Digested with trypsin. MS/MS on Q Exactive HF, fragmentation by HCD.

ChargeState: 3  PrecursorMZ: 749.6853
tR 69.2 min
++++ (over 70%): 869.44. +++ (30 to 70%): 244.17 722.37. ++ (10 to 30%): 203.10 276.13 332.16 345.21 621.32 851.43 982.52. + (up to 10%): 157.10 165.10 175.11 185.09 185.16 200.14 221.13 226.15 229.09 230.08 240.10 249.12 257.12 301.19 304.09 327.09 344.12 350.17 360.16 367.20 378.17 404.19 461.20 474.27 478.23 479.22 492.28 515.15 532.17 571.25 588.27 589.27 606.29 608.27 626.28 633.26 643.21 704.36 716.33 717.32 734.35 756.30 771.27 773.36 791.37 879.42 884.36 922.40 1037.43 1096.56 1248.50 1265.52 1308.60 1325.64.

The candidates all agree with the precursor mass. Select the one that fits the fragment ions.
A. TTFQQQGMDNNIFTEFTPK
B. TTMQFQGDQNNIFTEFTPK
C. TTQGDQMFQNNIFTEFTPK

The answer is A. Ion matches (b and y): 18 for A, 11 for B and 11 for C.

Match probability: 99%
Assigned peaks:
a2	175.11
b2-18	185.09
b2	203.10
int TF-28	221.13
y2-18	226.15
int NN	229.09
int DN	230.08
y2	244.17
int TF	249.12
int QQ	257.12
int FQ	276.13
int GMD	304.09
b3-18	332.16
int DNN	344.12
y3	345.21
b3	350.17
int FTE-18	360.16
int FTE	378.17
int FQQ	404.19
b4-17	461.20
y4-18	474.27
b4	478.23
y4	492.28
b5-17	589.27
b5	606.29
y5	621.32
y6-18	704.36
b6-18	716.33
b6-17	717.32
y6	722.37
b6	734.35
b7-18	773.36
b7	791.37
y7-18	851.43
y7	869.44
b8	922.40
y8	982.52
b9	1037.43
y9	1096.56
b11-17	1248.50
b11	1265.52
y11-17	1308.60
y11	1325.64